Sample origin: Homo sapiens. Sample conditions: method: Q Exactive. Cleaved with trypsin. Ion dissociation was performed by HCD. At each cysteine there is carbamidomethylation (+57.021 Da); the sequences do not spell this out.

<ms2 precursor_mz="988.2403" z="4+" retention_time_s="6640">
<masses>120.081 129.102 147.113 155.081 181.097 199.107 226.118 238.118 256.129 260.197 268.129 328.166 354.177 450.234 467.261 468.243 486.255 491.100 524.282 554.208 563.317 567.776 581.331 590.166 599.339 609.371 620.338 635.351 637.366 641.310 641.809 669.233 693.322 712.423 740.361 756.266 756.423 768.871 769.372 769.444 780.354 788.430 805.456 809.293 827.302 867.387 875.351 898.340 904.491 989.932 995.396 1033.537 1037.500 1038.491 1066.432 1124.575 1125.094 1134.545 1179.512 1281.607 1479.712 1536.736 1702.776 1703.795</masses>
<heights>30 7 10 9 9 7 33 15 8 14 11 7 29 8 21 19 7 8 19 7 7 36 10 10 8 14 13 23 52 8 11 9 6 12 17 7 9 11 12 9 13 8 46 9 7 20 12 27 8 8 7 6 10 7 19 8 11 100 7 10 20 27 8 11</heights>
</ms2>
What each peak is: 147.113 is y(1)+ | 260.197 is y(2)+ | 693.322 is y(6)+ | 780.354 is y(7)+ | 867.387 is y(8)+ | 1037.500 is y(10)+ | 1134.545 is y(11)+ | 567.776 is y(11)++ | 1281.607 is y(12)+ | 641.310 is y(12)++ | 1479.712 is y(14)+ | 740.361 is y(14)++ | 1536.736 is y(15)+ | 768.871 is y(15)++ | 1124.575 is y(22)++ | 524.282 is b(5)+ | 637.366 is b(6)+ | 805.456 is b(8)+ | 1702.776 is b(17)+ | 129.102 is y(1)-H2O+ | 620.338 is b(6)-NH3+ | 788.430 is b(8)-NH3+ | 609.371 is a(6)+ | 155.081 is internal GP | 181.097 is internal PT-H2O | 199.107 is internal PT | 226.118 is internal PQ | 238.118 is internal APS-H2O | 256.129 is internal APS | 354.177 is internal PQQ | 467.261 is internal LPQQ | 486.255 is internal PSTLS | 554.208 is internal PPDED | 599.339 is internal PSTLSL | 635.351 is internal PQQLPA | 669.233 is internal PPDEDD | 120.081 is F immonium | 641.809 is y(12)++ 13C | 769.372 is y(15)++ 13C
Rank 1: GLPQQLPAPPDEDDSAAPSTLSLLGPTFPGLSSCSADLK - 90%
Modified residues: only the fixed ones
Formula: C172H273N43O61S
Precursor mass error: +0.5 ppm
Explained intensity: 74%
Taxon: Homo sapiens
Measured neutral mass: 3948.932 Da